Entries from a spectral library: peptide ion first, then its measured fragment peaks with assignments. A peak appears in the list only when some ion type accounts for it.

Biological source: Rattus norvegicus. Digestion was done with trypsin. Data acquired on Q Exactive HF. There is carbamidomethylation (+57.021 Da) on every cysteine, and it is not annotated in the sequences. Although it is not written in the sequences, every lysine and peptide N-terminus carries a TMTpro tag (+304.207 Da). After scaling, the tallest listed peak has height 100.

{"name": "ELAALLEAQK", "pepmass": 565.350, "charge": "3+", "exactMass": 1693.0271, "mz": [199.180, 200.103, 215.139, 226.164, 227.176, 243.134, 305.215, 434.257, 451.320, 519.347, 547.341, 561.370, 562.352, 579.379, 590.384, 618.378, 633.389, 650.416, 661.421, 689.416, 761.448, 762.434, 774.505, 779.459, 802.499, 892.543, 915.584, 1044.626], "height": [2, 2, 3, 1, 2, 7, 6, 7, 37, 1, 13, 2, 16, 19, 1, 33, 2, 21, 4, 100, 4, 2, 4, 13, 69, 3, 6, 2], "ion": ["int. LL-28", "int. AQ", "int. LE-28", "y1^2+", "int. LL", "int. LE", "tag ion", "b1", "y1", "a2", "b2", "y2-18", "y2-17", "y2", "a3", "b3", "y3-17", "y3", "a4", "b4", "y4-18", "y4-17", "a5", "y4", "b5", "y5", "b6", "b7"]}
Reliability: 99%

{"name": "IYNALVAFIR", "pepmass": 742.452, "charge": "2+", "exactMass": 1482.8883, "mz": [120.081, 136.076, 175.119, 271.177, 288.203, 305.215, 390.304, 418.244, 418.299, 506.308, 581.362, 695.406, 766.442, 789.500, 879.526, 903.541, 978.595, 979.598, 1049.635, 1196.699], "height": [53, 12, 67, 16, 8, 39, 38, 13, 63, 12, 15, 37, 100, 9, 68, 13, 13, 17, 36, 10], "ion": ["immonium F", "immonium Y", "y1", "y2-17", "y2", "tag ion", "a1", "y3-17", "b1", "y4", "b2", "b3", "b4", "y7", "b5", "y8", "b6", "b6 isotope", "b7", "b8"]}
Reliability: 99%

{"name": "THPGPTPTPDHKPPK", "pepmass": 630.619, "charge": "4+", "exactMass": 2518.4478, "mz": [110.071, 155.081, 305.214, 353.182, 406.262, 451.320, 515.326, 525.311, 542.323, 543.321, 548.373, 570.368, 645.425, 697.395, 867.502, 877.485, 895.495, 980.549, 1075.585, 1077.727, 1093.595, 1214.786, 1305.672, 1426.866, 1442.733, 1527.916, 1606.957, 1624.966, 1726.014, 1823.065, 1847.039, 1875.038, 1880.088, 1959.130, 1977.141], "height": [12, 7, 13, 6, 24, 20, 28, 12, 8, 91, 19, 7, 100, 35, 5, 21, 14, 16, 7, 17, 6, 23, 11, 50, 7, 8, 9, 43, 9, 14, 5, 11, 15, 7, 39], "ion": ["immonium H", "int. PG", "tag ion", "int. PGPT", "b1", "y1", "a2", "b2-18", "y9^3+", "b2", "y2", "int. HK", "y3", "b4", "a6", "b6-18", "b6", "int. PTPDHK", "b8-18", "y4", "b8", "y5", "b10", "y7", "b11", "y8", "y9-18", "y9", "y10", "y11", "a12", "b12", "y12", "y13-18", "y13"]}
Reliability: 99%

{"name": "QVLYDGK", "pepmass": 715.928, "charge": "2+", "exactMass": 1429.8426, "mz": [305.214, 405.278, 433.273, 451.320, 504.346, 508.341, 532.341, 617.430, 623.368, 645.425, 706.922, 780.494, 786.431, 808.489, 899.515, 906.489, 923.515, 980.534, 998.587, 1430.849], "height": [11, 8, 41, 7, 8, 42, 32, 4, 18, 31, 2, 4, 26, 15, 23, 1, 36, 3, 15, 100], "ion": ["tag ion", "a1", "b1", "y1", "a2", "y2", "b2", "a3", "y3", "b3", "parent-18^2+", "a4", "y4", "b4", "y5", "b5-17", "b5", "b6", "y6", "parent"]}
Reliability: 99%